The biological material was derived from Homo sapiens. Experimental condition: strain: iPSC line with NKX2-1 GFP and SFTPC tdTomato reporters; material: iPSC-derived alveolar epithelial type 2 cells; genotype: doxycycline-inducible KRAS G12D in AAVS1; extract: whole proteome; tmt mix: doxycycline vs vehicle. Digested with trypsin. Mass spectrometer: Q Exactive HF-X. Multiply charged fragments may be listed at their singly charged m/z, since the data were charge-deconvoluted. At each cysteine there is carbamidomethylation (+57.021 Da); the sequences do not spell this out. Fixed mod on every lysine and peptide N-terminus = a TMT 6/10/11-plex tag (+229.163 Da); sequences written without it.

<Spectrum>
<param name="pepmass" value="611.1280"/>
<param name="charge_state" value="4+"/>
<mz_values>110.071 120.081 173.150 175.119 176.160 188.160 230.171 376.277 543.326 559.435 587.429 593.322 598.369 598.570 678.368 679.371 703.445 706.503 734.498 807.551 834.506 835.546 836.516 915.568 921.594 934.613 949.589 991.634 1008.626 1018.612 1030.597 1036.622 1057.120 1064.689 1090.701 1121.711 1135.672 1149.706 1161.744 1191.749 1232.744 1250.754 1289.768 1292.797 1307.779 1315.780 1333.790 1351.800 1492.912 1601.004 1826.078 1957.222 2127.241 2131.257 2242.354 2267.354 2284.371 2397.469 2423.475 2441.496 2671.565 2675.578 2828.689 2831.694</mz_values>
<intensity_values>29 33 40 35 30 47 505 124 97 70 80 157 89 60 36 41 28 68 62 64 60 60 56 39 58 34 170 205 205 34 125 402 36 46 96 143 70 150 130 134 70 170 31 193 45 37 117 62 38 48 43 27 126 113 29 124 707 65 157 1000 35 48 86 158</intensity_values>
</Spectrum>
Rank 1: KFTNSLTTVGSNKK (prob. 99%)
Modified residues: only the fixed ones
Calculated monoisotopic mass: 2440.4825 Da
Bond coverage: 11 of 13
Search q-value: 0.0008
From protein: Protein NOXP20 (FAM114A1, Q8IWE2)
Location: 503-516
Measured neutral mass: 2440.483 Da
Ion assignments: 120.08 (F immonium), 230.17 (tag ion), 376.28 (y1), 559.44 (a1), 587.43 (b1), 703.45 (y9^2), 706.50 (a2), 734.50 (b2), 807.55 (a3), 835.55 (b3), 921.59 (a4), 934.61 (y4), 949.59 (b4), 991.63 (y5), 1008.63 (a5), 1018.61 (b5-H2O), 1036.62 (b5), 1090.70 (y6), 1121.71 (a6), 1149.71 (b6), 1191.75 (y7), 1232.74 (b7-H2O), 1250.75 (b7), 1292.80 (y8), 1333.79 (b8-H2O), 1351.80 (b8), 1492.91 (y10), 2441.50 (prec)